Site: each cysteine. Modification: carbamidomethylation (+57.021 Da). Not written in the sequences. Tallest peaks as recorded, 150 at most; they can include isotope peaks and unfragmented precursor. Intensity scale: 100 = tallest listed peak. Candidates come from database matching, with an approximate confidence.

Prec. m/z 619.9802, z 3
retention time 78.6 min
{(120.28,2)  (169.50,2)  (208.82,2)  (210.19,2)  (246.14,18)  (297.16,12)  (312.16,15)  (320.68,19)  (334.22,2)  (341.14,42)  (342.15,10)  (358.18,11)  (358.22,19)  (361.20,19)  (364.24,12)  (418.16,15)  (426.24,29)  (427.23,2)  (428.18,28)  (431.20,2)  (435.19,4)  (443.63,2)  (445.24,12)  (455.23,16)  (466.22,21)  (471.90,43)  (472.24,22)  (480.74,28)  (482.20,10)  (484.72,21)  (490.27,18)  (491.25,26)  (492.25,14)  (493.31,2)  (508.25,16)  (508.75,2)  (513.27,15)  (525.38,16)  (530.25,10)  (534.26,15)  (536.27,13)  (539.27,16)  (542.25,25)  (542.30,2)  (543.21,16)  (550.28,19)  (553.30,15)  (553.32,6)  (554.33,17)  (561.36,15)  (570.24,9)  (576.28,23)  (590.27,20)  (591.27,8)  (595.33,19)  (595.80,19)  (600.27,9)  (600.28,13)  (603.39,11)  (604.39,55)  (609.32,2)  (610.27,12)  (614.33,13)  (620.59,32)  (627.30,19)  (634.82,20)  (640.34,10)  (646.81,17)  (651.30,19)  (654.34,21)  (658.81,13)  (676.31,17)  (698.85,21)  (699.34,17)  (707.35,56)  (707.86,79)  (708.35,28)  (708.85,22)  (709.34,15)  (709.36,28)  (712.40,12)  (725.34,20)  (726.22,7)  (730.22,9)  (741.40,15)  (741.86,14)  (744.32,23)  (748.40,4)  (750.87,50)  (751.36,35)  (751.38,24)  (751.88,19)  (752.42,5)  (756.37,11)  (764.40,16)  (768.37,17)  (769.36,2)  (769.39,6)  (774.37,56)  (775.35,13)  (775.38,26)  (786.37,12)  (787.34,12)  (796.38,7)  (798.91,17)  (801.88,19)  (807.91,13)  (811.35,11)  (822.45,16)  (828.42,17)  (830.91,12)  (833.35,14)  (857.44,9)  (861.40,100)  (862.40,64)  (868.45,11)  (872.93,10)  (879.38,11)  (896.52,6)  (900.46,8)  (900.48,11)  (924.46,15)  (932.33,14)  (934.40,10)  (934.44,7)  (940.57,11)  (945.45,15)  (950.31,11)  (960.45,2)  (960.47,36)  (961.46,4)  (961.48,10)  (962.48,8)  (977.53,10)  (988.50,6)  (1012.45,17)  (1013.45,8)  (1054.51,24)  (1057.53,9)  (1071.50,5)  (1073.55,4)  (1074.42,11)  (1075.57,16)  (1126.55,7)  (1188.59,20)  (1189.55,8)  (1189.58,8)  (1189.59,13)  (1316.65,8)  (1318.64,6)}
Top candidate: unidentified

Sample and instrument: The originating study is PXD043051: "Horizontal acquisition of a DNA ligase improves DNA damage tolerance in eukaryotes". The sample under study is from Adineta vaga. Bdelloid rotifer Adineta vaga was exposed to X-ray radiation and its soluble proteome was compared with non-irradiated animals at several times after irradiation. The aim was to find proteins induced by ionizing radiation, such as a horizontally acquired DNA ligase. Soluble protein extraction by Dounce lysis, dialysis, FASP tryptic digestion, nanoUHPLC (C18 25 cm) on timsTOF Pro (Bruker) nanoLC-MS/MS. The sample: material: whole animal soluble protein extract. The protease used was trypsin. Measurements were performed with timsTOF Pro as the instrument.